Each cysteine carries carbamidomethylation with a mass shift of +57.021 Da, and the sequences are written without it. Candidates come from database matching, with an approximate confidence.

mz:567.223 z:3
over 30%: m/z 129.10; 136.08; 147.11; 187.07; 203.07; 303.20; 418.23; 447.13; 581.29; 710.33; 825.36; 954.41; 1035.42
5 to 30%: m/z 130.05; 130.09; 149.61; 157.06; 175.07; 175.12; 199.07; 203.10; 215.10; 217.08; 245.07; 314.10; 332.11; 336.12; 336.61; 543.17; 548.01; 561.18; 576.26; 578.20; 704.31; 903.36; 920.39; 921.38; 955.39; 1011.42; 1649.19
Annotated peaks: 129.10 -> y1-H2O, 130.09 -> y1-NH3, 136.08 -> imm Y, 147.11 -> y1, 175.07 -> a2, 187.07 -> internal GE, 203.07 -> b2, 217.08 -> internal DE-CO, 245.07 -> internal DE, 303.20 -> y3, 314.10 -> b3-H2O, 332.11 -> b3, 336.12 -> internal YDG, 418.23 -> y4, 447.13 -> b4, 543.17 -> b5-H2O, 561.18 -> b5, 581.29 -> y5, 710.33 -> y6, 825.36 -> y7, 954.41 -> y8, 1011.42 -> y9
Assignment: SDEDNQGEDEYDGVK, 0.99
PTMs: none | Chemical formula: C67H98N18O34 | Theoretical neutral mass: 1698.6493 Da | Explained intensity: 67% | Bonds covered: 12 of 14 | Protein match: DNA replication licensing factor mcm-6 (mcm-6, P34647) | Residues: 731-745 | Species: Caenorhabditis elegans | Precursor neutral mass: 1698.647 Da

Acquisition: Biological source: Caenorhabditis elegans. Sample conditions: material: embryos; treatment: heat stress (26 °C); extract: GFP-Trap immunoprecipitation. Protease: trypsin. Acquisition details: instrument Orbitrap Exploris 480, fragmentation HCD.